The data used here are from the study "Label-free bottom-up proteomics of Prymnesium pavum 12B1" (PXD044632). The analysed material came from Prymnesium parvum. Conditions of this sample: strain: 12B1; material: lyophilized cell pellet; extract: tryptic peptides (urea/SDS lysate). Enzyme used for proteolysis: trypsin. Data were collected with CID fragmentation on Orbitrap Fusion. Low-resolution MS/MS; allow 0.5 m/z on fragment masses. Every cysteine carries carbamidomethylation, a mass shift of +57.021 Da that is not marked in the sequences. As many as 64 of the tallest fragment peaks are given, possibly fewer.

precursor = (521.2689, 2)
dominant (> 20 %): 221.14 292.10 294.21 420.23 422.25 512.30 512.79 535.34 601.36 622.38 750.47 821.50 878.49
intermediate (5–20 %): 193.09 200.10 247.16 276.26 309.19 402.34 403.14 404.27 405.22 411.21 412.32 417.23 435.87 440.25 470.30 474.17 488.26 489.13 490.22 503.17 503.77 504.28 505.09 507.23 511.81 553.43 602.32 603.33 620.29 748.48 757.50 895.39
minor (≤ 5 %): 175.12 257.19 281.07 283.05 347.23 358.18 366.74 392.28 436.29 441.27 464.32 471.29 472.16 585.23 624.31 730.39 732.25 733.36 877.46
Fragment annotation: 622.38 is y5, 750.47 is y6, 221.14 is b2, 512.30 is p-H2O²⁺, 821.50 is y7, 878.49 is y8, 420.23 is b4, 422.25 is y3, 294.21 is y2, 535.34 is y4, 292.10 is b3, 748.48 is b7, 411.21 is y7²⁺, 895.39 is b8, 402.34 is y7-H2O²⁺ or b4-H2O, 193.09 is a2, 507.23 is b5, 620.29 is b6, 276.26 is y2-H2O, 733.36 is y6-NH3, 730.39 is b7-H2O, 877.46 is b8-H2O
Match: YGAQSIQFK
Posterior probability: 99%
PTMs: none | Precursor error: -5.6 ppm | Explained intensity: 64% | Bonds covered: 8 of 8 | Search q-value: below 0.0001